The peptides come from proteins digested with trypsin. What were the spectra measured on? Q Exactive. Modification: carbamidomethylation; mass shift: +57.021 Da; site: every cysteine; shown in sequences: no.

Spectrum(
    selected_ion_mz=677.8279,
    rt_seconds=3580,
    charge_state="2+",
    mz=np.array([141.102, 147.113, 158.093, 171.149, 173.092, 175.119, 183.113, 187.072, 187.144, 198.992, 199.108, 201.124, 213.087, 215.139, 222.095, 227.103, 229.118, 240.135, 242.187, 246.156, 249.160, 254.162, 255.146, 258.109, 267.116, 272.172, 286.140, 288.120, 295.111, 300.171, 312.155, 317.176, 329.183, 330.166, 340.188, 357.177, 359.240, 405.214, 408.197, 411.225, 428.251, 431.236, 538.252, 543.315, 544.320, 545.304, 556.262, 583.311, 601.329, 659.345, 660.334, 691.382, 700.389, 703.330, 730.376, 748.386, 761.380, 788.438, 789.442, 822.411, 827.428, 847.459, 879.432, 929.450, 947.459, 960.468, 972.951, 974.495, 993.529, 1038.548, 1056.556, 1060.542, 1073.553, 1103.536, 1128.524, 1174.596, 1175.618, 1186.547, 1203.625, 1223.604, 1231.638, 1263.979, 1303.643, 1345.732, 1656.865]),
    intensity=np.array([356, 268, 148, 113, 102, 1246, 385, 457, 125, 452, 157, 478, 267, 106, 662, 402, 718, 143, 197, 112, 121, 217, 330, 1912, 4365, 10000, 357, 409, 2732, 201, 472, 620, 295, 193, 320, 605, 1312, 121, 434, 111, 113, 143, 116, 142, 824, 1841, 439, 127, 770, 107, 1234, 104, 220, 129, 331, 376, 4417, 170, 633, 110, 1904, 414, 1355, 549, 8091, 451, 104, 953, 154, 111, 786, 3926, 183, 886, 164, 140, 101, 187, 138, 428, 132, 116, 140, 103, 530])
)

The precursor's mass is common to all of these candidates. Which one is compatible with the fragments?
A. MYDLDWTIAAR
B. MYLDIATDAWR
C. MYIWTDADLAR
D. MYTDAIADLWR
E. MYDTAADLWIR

(C)
Matches among the b and y ions: 5 for A, 6 for B, 11 for C, 5 for D and 4 for E.

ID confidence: 99%
Explained peaks: y1-NH3 (158.093), y1 (175.119), internal-DA (187.072), internal-DL-CO (201.124), internal-DL (229.118), y2 (246.156), a2 (267.116), internal-TDA (288.120), b2 (295.111), internal-IW (300.171), y3 (359.240), b3 (408.197), y5 (545.304), y6 (660.334), y7 (761.380), y8-H2O (929.450), y8 (947.459), y9 (1060.542), y10 (1223.604)
Looks chimeric with: AGEVVETLKEFPELTDPR [z=3] - b3 (258.109), y2 (272.172), b4 (357.177), y5 (601.329), y6 (730.376), y7 (827.428), y8 (974.495), b10 (1056.556), y9 (1103.536), b11 (1203.625), y10 (1231.638)